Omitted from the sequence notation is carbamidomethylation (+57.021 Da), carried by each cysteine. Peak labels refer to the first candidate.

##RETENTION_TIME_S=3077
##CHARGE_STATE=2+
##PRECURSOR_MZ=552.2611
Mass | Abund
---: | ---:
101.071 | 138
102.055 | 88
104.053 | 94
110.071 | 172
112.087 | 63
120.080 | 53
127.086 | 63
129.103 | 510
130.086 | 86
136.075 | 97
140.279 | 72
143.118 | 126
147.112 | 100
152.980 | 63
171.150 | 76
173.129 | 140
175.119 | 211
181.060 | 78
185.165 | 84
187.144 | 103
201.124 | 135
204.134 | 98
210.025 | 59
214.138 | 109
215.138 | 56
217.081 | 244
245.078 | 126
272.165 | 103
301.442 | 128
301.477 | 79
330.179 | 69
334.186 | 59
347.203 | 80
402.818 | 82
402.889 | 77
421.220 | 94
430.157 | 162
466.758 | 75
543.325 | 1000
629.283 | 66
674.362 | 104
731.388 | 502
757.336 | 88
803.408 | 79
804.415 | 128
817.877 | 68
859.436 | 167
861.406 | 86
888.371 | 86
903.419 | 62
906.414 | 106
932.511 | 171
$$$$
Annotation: 175.119 [y1+ +R] | 347.203 [y3+ +TA] | 543.325 [y5+ +PV] | 272.165 [y5++] | 674.362 [y6+ +M] | 731.388 [y7+ +G] | 859.436 [y8+ +Q] | 245.078 [b2+ +DE] | 430.157 [b4+ +QG] | 330.179 [y3-NH3+] | 421.220 [y8-H2O++] | 217.081 [a2+] | 173.129 [internal-VT-CO] | 201.124 [internal-VT] | 101.071 [Imm-Q] | 102.055 [Imm-E] | 104.053 [Imm-M] | 112.087 [Imm-R-NH3]
Putative peptide: DEQGMPVTAR [99%]
Modifications: none
Molecular formula: C44H74N14O17S
Monoisotopic mass: 1102.5077 Da
Explained intensity: 51%
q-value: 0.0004
Observed mass: 1102.508 Da

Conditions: Species sampled: Sus scrofa domesticus. Proteolysis was carried out with trypsin. Mass spectrometer Q Exactive HF, fragmentation HCD.